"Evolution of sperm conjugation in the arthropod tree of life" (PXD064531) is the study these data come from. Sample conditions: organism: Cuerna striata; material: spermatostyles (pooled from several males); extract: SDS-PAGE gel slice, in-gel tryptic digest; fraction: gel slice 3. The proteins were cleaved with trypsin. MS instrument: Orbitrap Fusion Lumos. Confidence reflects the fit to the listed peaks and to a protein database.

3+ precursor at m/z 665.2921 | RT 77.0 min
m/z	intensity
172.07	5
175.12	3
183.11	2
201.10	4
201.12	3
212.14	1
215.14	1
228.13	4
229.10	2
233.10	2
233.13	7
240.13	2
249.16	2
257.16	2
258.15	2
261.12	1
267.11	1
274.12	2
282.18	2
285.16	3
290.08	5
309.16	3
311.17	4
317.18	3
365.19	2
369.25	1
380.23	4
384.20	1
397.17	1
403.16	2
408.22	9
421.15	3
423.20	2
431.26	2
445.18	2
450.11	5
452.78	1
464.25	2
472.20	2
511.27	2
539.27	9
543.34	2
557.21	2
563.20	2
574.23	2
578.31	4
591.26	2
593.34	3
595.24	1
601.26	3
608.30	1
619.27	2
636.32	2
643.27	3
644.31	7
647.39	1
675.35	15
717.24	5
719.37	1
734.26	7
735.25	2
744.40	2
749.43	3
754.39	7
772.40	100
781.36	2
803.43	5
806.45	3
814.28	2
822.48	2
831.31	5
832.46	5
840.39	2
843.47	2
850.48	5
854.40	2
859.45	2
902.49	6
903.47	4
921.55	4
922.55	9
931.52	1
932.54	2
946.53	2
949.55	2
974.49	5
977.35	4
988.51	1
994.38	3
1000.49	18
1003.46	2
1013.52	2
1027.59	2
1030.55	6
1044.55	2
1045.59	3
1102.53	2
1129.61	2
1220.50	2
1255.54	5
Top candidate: GNLC[Carbamidomethyl]EC[Carbamidomethyl]PYPMPPNVMSK (0.99)
Modifications: carbamidomethylation on C4 and carbamidomethylation on C6
Theoretical neutral mass: 1992.8566 Da
Error: -1.1 ppm
Explained intensity: 59%
Backbone bonds with an ion: 11 of 16
Source protein: Uncharacterized protein (g.18179, A0A1B6FYU9)
Location: 342-358
Neutral mass: 1992.854 Da
Residues the ladder does not order: G1-N2, P9-M10, P12-N13, M15-K17
Annotated peaks:
y3: 365.19
y4: 464.25
y6: 675.35
y7: 772.40
y9: 1000.49
b2: 172.07
b3: 285.16
b4: 445.18
b5: 574.23
b6: 734.26
b7: 831.31
b8: 994.38
y7-H2O: 754.39
b6-NH3: 717.24
b7-NH3: 814.28
b8-NH3: 977.35
a3: 257.16
internal PM-CO: 201.10
internal NL: 228.13
internal PM: 229.10
internal PY-CO: 233.13
internal PY: 261.12
internal LC[Carbamidomethyl]: 274.12
internal C[Carbamidomethyl]E: 290.08
internal PPN: 309.16
internal PNV: 311.17
internal LC[Carbamidomethyl]E: 403.16
internal PPNV: 408.22
internal C[Carbamidomethyl]PY: 421.15
internal C[Carbamidomethyl]EC[Carbamidomethyl]: 450.11
internal PPNVM: 539.27
internal LC[Carbamidomethyl]EC[Carbamidomethyl]: 563.20
internal PMPPNV: 636.32